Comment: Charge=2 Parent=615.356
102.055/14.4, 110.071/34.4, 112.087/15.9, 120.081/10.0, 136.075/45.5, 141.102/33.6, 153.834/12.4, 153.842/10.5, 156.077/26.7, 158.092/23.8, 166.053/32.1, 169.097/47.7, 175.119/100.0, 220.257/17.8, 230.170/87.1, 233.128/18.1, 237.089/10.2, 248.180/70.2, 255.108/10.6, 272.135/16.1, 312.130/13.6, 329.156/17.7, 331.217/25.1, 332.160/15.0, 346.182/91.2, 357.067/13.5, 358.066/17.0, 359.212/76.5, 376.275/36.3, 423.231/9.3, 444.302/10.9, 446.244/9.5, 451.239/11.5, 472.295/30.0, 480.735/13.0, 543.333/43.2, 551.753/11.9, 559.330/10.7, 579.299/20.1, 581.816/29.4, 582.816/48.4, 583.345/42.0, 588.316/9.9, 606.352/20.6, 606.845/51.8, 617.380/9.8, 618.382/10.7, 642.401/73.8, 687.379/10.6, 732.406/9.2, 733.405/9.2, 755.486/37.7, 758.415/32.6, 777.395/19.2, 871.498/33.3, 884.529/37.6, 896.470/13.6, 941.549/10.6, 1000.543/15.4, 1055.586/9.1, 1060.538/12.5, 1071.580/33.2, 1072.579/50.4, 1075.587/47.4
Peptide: [TMT6plex]-EIAVIEGNR - high
Mods: a TMT 6/10/11-plex tag on the N-terminus
Theoretical neutral mass: 1228.6978 Da
Protein match: Cobyrinate a,c-diamide synthase (cbiA, A0ABX6NJ58)
Residues: 92-100
Neutral mass: 1228.697 Da
Order taken from the database: none
Fragment assignments: 102.055 -> E immonium, 112.087 -> R-NH3 immonium, 158.092 -> y1-NH3, 175.119 -> y1, 230.170 -> cleaved tag, 272.135 -> y2-NH3, 329.156 -> y3-NH3, 331.217 -> a1, 346.182 -> y3, 359.212 -> b1, 444.302 -> a2, 472.295 -> b2, 543.333 -> b3, 606.352 -> parent-H2O 2+, 606.845 -> parent-NH3 2+, 642.401 -> b4, 687.379 -> y6, 755.486 -> b5, 758.415 -> y7, 871.498 -> y8, 884.529 -> b6, 941.549 -> b7, 1055.586 -> b8

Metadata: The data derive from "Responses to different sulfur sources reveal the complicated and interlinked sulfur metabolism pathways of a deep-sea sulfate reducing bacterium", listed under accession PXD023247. The sample derives from Oceanidesulfovibrio marinus. Conditions of this sample: run type: fraction series; strain: CS1; material: cells. Protease: trypsin. Mass spectrometer Q Exactive Plus, fragmentation HCD.